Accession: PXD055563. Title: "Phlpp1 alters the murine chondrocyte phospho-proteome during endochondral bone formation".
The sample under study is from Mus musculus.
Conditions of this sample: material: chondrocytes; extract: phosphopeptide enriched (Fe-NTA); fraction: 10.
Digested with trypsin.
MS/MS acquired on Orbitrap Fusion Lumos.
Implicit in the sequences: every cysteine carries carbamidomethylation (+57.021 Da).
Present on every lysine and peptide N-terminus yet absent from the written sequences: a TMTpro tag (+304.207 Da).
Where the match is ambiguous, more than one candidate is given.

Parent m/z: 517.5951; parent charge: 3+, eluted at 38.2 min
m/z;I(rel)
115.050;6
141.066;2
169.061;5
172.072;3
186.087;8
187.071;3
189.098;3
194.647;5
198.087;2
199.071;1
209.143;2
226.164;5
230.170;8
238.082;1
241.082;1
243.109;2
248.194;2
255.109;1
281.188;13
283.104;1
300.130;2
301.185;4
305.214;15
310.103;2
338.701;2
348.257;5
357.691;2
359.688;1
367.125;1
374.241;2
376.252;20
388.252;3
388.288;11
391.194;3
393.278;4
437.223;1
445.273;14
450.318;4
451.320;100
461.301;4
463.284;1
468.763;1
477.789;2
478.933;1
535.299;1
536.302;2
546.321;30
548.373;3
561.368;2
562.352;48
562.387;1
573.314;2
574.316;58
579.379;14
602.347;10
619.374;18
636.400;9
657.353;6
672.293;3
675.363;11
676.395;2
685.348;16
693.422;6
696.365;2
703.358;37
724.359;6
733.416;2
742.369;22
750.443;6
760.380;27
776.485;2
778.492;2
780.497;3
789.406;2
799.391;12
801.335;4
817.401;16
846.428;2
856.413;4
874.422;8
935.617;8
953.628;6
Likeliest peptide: AS(+79.97)EEGGGQK
Estimated probability: 99%
Modified residues: phosphorylation on S2 | Calculated mass: 1549.7634 Da | Precursor mass error: +0.0 ppm | Bonds covered: 7 of 8 | Source protein: Golgi membrane protein 1 (Golm1, Q91XA2) | Observed mass: 1549.763 Da
Annotation:
* 115.050 = int(GG)
* 169.061 = int(EG-H2O)
* 172.072 = int(GGG)
* 186.087 = int(GQ)
* 187.071 = int(EG)
* 226.164 = y1(2+)
* 243.109 = int(GGQ)
* 300.130 = int(GGGQ)
* 305.214 = tag ion
* 338.701 = y4-NH3(2+)
* 348.257 = a1
* 376.252 = b1
* 445.273 = b2-H3PO4
* 451.320 = y1
* 561.368 = y2-H2O
* 562.352 = y2-NH3
* 574.316 = b3-H3PO4
* 579.379 = y2
* 619.374 = y3-NH3
* 636.400 = y3
* 672.293 = b3
* 676.395 = y4-NH3
* 693.422 = y4
* 703.358 = b4-H3PO4
* 733.416 = y5-NH3
* 750.443 = y5
* 760.380 = b5-H3PO4
* 801.335 = b4
* 817.401 = b6-H3PO4
* 874.422 = b7-H3PO4